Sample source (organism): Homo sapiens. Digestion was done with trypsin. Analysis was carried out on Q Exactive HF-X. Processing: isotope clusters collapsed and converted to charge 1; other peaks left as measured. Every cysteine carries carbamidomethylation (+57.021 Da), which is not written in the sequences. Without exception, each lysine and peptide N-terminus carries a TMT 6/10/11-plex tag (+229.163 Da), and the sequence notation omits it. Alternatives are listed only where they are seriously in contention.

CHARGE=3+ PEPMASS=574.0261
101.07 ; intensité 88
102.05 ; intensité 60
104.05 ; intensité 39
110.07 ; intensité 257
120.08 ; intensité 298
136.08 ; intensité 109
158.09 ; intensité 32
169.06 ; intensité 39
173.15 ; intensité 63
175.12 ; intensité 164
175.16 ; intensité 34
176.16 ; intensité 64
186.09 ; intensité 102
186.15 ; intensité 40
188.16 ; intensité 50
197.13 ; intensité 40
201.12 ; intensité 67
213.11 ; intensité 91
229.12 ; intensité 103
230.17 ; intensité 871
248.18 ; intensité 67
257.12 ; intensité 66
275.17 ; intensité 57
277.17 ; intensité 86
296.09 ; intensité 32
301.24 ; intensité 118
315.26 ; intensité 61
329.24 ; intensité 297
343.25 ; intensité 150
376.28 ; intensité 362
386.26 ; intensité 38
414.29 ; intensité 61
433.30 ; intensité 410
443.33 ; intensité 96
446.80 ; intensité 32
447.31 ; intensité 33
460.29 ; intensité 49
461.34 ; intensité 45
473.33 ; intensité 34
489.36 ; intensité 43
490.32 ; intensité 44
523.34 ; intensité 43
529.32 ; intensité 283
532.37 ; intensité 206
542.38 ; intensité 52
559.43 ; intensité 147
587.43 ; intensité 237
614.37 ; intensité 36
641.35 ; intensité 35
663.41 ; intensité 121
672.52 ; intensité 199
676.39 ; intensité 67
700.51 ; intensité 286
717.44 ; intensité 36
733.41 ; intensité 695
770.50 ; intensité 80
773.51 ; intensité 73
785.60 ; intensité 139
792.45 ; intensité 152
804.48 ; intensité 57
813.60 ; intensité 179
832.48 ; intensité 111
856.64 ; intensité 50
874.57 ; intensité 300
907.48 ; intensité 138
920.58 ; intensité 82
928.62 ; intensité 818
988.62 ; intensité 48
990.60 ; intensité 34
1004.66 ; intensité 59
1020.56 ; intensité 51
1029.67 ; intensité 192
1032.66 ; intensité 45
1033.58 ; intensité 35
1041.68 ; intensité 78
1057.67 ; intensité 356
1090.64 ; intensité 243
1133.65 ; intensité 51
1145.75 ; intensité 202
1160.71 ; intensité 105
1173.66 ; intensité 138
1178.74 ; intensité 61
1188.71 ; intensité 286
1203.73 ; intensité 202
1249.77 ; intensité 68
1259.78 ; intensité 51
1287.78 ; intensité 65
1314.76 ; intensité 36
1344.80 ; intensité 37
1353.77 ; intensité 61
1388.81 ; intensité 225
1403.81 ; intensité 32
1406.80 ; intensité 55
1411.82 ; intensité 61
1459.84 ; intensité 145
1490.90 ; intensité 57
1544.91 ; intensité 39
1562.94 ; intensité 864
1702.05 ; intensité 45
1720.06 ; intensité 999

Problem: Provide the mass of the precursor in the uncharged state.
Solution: Neutral mass = 3 × (m/z − 1.00728) = 1719.056 Da.

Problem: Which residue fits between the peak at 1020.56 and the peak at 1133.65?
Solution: The two peaks differ by 113.09; this matches leucine or isoleucine (L/I), residue mass 113.08.

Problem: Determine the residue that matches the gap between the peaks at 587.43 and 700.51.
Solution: Observed 113.08, residue mass 113.08, matched to leucine or isoleucine (L/I).

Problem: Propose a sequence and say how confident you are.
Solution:
1. KLIDEMVGK (very high, 99%)

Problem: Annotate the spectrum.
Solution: y1 = 376.28, y2 = 433.30, y3 = 532.37, y4 = 663.41, y5 = 792.45, y6 = 907.48, y7 = 1020.56, y8 = 1133.65, b1 = 587.43, b2 = 700.51, b3 = 813.60, b4 = 928.62, b5 = 1057.67, b6 = 1188.71, b7 = 1287.78, b8 = 1344.80, a1 = 559.43, a2 = 672.52, a3 = 785.60, a5 = 1029.67, a6 = 1160.71, a7 = 1259.78, p = 1720.06, imm. E = 102.05, imm. M = 104.05, whole tag = 230.17

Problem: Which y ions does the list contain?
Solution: y1, y2, y3, y4, y5, y6, y7 and y8.

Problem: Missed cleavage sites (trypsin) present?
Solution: 1 left uncut: after K1.

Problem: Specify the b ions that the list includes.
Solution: b1, b2, b3, b4, b5, b6, b7 and b8.

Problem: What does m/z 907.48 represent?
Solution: Ion y6 is the peak at m/z 907.48: the last 6 residues (DEMVGK), charge 1+.